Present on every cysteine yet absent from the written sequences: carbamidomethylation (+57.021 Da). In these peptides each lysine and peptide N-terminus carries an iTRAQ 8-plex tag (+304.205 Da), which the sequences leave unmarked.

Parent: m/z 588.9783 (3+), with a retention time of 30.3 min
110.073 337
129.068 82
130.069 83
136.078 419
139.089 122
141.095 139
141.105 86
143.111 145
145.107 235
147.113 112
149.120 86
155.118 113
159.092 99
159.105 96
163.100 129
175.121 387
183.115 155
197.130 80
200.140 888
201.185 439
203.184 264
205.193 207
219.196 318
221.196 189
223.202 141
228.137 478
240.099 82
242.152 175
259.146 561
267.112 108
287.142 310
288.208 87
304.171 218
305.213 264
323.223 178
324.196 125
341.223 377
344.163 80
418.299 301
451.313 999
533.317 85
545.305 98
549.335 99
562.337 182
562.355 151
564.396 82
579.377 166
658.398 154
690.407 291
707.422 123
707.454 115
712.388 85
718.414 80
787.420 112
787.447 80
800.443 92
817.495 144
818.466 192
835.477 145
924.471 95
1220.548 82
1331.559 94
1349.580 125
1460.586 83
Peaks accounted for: {"175.121": "y1 +R", "288.208": "y2 +L", "545.305": "y4 +EQ", "658.398": "y5 +L", "787.420": "y6 +E", "924.471": "y7 +H", "418.299": "b1 +L", "549.335": "b2 +M", "712.388": "b3 +Y", "110.073": "imm. H", "136.078": "imm. Y", "305.213": "tag ion"}
Possible peptides:
1) LMYEHELEQLR (0.99)
Chemical formula: C71[13C]7H125N20[15N]O23S; Calculated mass: 1763.9183 Da; Mass error: -3.0 ppm; Intensity explained: 19%; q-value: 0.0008; Species: Felis catus; Residues the ladder does not order: E8-Q9

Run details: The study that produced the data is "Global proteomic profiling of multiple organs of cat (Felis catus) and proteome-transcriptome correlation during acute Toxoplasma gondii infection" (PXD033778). Derived from Felis catus. Sample details: time: 7 days post-infection. Cleavage enzyme: trypsin. Run on TripleTOF 5600.